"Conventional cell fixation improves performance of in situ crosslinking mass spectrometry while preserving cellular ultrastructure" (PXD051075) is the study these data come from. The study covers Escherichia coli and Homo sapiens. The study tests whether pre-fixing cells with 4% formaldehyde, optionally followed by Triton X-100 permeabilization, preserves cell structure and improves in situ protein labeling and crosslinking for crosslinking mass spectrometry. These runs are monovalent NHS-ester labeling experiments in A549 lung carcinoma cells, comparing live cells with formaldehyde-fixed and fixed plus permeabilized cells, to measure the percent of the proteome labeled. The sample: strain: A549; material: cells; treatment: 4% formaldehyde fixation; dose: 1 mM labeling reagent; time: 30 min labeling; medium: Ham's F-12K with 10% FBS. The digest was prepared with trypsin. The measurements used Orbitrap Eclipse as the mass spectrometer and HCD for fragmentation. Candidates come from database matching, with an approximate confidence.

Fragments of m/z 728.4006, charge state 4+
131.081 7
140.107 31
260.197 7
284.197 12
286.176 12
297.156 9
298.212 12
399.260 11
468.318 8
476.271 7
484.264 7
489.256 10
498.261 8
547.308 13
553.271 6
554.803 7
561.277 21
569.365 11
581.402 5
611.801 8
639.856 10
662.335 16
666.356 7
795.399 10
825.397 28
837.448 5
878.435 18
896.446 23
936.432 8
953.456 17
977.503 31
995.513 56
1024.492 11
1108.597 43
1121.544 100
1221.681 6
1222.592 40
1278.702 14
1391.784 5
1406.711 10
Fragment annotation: 260.197 -> y2; 476.271 -> y4; 547.308 -> y5; 662.335 -> y6; 825.397 -> y7; 953.456 -> y8; 1024.492 -> y9; 1121.544 -> y10; 561.277 -> y10++; 1222.592 -> y11; 611.801 -> y11++; 1406.711 -> y12; 553.271 -> b6; 666.356 -> b7; 795.399 -> b8; 896.446 -> b9; 995.513 -> b10; 498.261 -> b10++; 1108.597 -> b11; 554.803 -> b11++; 1221.681 -> b12; 1278.702 -> b13; 639.856 -> b13++; 1391.784 -> b14; 936.432 -> y8-NH3; 878.435 -> b9-H2O; 977.503 -> b10-H2O; 489.256 -> b10-H2O++; 131.081 -> a2; 284.197 -> internal ILG; 286.176 -> internal K(+56.03)T; 297.156 -> internal PAQ; 298.212 -> internal LK(+56.03); 399.260 -> internal LK(+56.03)T; 468.318 -> internal GLLK(+56.03)
Suggested sequence: SALSGHLETVILGLLK(+56.03)TPAQYDASELK, 0.90
Modified residues: propionylation on K16 | Error: -0.6 ppm | Share of listed intensity explained: 91% | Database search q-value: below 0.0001 | Observed mass: 2909.573 Da | Order not fixed by the main ion series: S1-H6, S24-E25, L26-K27